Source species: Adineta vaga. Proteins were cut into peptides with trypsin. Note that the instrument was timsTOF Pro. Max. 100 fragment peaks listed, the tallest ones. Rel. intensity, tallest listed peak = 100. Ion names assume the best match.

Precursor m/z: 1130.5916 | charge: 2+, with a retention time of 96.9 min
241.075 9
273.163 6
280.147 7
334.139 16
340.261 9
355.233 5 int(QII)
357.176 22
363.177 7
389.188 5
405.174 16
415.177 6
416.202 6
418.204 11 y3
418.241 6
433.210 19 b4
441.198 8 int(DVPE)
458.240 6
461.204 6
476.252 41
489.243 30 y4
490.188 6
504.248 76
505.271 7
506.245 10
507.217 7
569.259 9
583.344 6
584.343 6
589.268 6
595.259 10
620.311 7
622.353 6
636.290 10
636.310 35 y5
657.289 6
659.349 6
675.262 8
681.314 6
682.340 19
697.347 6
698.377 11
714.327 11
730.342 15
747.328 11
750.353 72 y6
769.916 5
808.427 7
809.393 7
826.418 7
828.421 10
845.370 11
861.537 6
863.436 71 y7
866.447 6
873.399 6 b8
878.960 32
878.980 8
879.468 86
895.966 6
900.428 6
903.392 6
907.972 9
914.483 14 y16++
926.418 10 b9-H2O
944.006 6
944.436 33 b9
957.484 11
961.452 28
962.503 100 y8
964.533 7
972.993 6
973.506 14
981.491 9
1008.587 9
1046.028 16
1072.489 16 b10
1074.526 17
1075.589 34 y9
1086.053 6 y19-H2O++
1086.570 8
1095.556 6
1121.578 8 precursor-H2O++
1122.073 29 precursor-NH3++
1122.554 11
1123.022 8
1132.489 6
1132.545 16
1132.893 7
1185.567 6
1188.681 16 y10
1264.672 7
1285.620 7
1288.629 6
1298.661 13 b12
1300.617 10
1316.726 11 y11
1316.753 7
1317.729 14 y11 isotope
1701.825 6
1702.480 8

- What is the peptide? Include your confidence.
  AVFDVPEDAQIIVLNFANER
Confidence: secure
Probably co-isolated: ILLENDQFIVLPDIMWDGK [z=2] - b3 340.26, b5 583.34, b6 698.38, y9 1074.53